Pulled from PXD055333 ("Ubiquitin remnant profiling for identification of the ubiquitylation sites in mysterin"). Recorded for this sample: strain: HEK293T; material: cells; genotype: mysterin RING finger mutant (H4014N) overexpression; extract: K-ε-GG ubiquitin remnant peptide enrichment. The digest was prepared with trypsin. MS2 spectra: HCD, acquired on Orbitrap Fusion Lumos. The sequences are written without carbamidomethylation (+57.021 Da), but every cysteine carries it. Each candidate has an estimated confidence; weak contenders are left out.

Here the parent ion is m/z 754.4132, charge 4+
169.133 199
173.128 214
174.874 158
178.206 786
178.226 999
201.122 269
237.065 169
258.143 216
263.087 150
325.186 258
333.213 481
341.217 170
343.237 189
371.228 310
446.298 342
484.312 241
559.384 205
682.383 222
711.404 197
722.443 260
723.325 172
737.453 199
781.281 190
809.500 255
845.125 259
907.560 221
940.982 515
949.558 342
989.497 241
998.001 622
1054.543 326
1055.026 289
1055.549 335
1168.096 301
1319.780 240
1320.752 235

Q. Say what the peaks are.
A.
a2: 173.128
b2: 201.122
SLG internal: 258.143
PVGA internal: 325.186
y3: 333.213
GAVI internal: 341.217
b4: 371.228
y4: 446.298
b5: 484.312
y5: 559.384
y6: 722.443
b8: 737.453
b10: 907.560
y16²⁺: 940.982
y17-NH3²⁺: 989.497
y17²⁺: 998.001
y18²⁺: 1054.543
y21²⁺: 1168.096
y11: 1319.780

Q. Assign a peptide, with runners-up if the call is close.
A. ISLGLPVGAVINCADNTGAK[GG]NLYIISVK
Probability: 0.99
Alternative assignments: none

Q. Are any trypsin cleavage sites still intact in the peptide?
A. Missed cleavages: none.

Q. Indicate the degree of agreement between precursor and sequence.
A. The calculated m/z equals 754.4140; accordingly, the error equals -1.1 ppm.

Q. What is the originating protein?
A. Large ribosomal subunit protein uL14 (RPL23, P62829), residues 16 to 43.

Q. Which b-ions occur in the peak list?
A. b2, b4, b5, b8 and b10.